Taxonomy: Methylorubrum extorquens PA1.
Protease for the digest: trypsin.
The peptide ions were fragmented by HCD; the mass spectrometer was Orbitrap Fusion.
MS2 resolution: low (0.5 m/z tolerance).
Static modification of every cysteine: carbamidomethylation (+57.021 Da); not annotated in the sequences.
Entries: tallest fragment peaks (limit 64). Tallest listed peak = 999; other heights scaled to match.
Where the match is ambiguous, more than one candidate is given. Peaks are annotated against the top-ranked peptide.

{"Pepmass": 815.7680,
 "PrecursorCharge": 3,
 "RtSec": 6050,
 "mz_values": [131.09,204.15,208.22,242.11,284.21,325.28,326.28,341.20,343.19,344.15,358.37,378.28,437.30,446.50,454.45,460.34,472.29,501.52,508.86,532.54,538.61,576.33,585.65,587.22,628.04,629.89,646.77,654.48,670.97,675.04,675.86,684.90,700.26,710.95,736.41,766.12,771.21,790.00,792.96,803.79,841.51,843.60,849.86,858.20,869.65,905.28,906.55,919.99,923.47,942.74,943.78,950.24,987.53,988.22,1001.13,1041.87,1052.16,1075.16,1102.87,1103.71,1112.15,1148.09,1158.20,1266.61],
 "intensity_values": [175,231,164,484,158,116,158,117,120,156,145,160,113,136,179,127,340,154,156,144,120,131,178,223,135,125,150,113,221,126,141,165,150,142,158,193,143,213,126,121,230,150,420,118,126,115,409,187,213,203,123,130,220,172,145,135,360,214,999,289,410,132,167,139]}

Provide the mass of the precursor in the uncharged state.
2444.282 Da. Working: subtract the proton mass 1.00728 from the m/z, then multiply by 3.

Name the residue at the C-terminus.
Lysine, K.

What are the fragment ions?
204.15 [y2], 843.60 [y8], 942.74 [y9], 849.86 [y16(2+)], 987.53 [y18(2+)], 1052.16 [y19(2+)], 1102.87 [y20(2+)], 242.11 [b2], 343.19 [b3], 472.29 [b4], 325.28 [b3-H2O], 326.28 [b3-NH3], 792.96 [y15(2+) or b14-H2O(2+)], 943.78 [y9 13C]

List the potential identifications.
1) LQTEYLIDLEDAVVAIRSPDGK [near certain]

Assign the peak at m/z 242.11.
The ion at m/z 242.11 is b2, corresponding to the first 2 residues (LQ), charge 1+.

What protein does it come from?
Membrane protein of uknown function UCP014873 (TK0001_4944, A0A2N9AW09), residues 32 to 53 (shared; other genes: 2).